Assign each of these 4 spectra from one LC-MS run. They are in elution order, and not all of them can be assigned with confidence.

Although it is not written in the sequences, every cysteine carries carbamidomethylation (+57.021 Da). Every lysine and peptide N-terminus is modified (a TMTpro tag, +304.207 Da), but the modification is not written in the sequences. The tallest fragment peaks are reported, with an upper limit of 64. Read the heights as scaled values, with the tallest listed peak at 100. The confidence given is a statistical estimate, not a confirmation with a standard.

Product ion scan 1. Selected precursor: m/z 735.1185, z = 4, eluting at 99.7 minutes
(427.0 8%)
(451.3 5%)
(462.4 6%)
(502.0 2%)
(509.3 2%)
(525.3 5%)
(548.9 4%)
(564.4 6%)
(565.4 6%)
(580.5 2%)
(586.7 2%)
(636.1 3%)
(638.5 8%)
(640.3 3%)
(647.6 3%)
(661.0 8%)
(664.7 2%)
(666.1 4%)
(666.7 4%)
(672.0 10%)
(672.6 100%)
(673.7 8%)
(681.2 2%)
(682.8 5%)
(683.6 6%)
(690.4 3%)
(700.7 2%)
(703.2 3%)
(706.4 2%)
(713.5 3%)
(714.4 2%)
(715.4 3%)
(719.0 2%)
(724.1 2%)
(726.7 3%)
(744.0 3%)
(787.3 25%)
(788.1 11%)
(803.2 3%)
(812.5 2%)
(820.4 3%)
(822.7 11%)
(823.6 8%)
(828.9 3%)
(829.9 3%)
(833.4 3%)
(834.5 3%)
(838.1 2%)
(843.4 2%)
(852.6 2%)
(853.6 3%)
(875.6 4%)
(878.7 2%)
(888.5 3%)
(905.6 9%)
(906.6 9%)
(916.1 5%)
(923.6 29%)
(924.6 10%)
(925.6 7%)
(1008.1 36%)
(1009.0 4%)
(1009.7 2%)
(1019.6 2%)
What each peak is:
- y1, 451.3
- y5, 843.4
- y12++, 822.7
- y15+++, 672.0
- b2, 509.3
- b7, 852.6
- b8, 923.6
- b11-H2O++, 638.5
- y11++ or b14-H2O++, 787.3
- b8 isotope, 924.6
Potential peptides:
* GFGDGGGAPSWAPEDAWMGTHPK at M+1 99%
Protein's organism: Homo sapiens

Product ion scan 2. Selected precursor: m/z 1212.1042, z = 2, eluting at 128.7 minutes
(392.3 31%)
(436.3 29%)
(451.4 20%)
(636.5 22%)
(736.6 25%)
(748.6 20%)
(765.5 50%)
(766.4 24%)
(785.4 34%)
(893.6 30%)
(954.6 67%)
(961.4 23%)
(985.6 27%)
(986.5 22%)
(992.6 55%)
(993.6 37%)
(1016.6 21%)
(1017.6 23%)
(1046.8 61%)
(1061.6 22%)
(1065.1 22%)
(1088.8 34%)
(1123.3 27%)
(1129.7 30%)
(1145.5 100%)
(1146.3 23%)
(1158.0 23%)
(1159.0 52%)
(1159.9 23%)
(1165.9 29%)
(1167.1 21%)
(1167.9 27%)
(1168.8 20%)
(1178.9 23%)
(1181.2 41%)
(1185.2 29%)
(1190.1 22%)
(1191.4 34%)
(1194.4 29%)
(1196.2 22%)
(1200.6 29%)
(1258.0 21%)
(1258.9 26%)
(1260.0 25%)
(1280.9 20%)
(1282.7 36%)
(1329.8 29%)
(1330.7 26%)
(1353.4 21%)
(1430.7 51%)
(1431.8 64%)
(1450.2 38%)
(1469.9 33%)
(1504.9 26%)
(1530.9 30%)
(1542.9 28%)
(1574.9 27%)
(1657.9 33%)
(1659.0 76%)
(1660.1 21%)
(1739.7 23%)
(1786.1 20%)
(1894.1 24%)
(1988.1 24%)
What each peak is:
- y3, 436.3
- y6, 785.4
- y8, 985.6
- y10, 1200.6
- y11, 1329.8
- y12, 1430.7
- y15, 1657.9
- b1, 392.3
- b3, 636.5
- b4, 765.5
- b6, 893.6
- b7, 992.6
- b4 isotope, 766.4
- b7 isotope, 993.6
- y11 isotope, 1330.7
Potential peptides:
* SPFEGAVTESQSLFSDNFR at M+1 99%
Protein's organism: Homo sapiens

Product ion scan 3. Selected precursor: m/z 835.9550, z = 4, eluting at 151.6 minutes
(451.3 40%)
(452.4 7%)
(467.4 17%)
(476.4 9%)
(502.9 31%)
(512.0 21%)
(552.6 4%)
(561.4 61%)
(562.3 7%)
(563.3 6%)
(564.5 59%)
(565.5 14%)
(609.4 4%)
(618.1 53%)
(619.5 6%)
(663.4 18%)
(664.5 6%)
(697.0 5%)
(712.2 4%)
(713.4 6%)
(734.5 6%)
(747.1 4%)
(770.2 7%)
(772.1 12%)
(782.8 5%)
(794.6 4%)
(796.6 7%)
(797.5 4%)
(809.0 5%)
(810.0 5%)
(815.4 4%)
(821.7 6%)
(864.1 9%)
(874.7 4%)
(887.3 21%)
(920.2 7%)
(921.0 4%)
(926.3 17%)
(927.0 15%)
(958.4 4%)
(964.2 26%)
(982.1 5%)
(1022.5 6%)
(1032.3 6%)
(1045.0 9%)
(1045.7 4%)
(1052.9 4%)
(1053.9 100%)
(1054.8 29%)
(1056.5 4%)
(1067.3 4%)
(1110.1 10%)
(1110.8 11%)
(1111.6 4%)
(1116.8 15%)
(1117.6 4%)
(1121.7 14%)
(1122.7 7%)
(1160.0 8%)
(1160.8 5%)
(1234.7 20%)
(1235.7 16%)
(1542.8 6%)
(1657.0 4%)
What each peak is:
- y1, 451.3
- y2, 564.5
- y3, 663.4
- y4, 734.5
- y5, 821.7
- y17++, 1053.9
- y18++, 1110.1
- b3, 619.5
- b6++, 476.4
- b7, 1022.5
- b8, 1121.7
- b8++, 561.4
- b9, 1234.7
- b9++, 618.1
- b15++, 982.1
- b17++, 1067.3
- b18++, 1116.8
- y17-H2O++ or y17-NH3++, 1045.0
- y1 isotope, 452.4
- y2 isotope, 565.5
- y3 isotope, 664.5
- b8 isotope, 1122.7
- b9 isotope, 1235.7
Potential peptides:
* GEQMNSAVLPEMENQVAVSSLSAVIK at M+1 98%
Protein's organism: Homo sapiens

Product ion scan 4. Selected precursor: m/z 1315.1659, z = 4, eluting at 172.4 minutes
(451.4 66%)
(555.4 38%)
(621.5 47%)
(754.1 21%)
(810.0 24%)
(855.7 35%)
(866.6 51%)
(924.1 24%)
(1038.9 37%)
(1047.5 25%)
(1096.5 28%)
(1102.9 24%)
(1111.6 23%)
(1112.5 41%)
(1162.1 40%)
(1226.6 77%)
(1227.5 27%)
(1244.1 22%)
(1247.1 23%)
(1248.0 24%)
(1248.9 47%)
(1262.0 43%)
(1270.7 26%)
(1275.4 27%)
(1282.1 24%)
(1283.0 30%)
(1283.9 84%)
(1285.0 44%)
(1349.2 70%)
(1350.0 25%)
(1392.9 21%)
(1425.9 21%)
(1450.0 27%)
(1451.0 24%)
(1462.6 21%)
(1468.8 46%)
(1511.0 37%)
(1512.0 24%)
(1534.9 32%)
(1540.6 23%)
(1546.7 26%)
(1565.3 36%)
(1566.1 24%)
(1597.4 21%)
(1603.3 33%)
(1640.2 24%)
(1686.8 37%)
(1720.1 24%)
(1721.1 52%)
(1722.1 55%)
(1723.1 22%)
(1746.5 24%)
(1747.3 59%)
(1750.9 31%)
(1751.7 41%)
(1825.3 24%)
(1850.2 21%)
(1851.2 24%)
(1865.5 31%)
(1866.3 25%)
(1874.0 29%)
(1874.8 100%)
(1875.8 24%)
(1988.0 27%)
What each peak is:
- y1, 451.4
- y3, 621.5
- y5, 855.7
- y7, 1111.6
- y8, 1226.6
- y9, 1283.9
- y11, 1511.0
- b5++, 555.4
- b10++, 810.0
- b11++, 866.6
- b12++, 924.1
- b16++, 1162.1
- b19++, 1349.2
- b20++, 1392.9
- b23++, 1565.3
- b25++, 1686.8
- b26++, 1751.7
- b27++, 1825.3
- b28++, 1874.8
- b30++, 1988.0
- b28-H2O++, 1865.5
- y8 isotope, 1227.5
- y9 isotope, 1285.0
- y11 isotope, 1512.0
Potential peptides:
* TASIKPEVALLDTQ(deam)DMENMSDDDGWEFVNLGDQQSFGIK 60%
* TASIKPEVALLDTQDMEN(deam)MSDDDGWEFVNLGDQQSFGIK 15%
* other 25%

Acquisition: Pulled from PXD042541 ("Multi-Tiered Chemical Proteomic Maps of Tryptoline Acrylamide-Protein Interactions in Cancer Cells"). Species sampled: Homo sapiens. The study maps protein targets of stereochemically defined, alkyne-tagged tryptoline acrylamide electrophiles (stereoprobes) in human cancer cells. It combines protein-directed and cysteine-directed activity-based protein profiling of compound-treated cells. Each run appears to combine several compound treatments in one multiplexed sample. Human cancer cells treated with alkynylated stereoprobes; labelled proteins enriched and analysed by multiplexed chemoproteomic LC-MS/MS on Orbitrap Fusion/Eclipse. Conditions of this sample: strain: Ramos; material: cells. Digestion enzyme: trypsin. Which fragmentation method? CID. The fragment scans are low resolution (about ±0.5 m/z).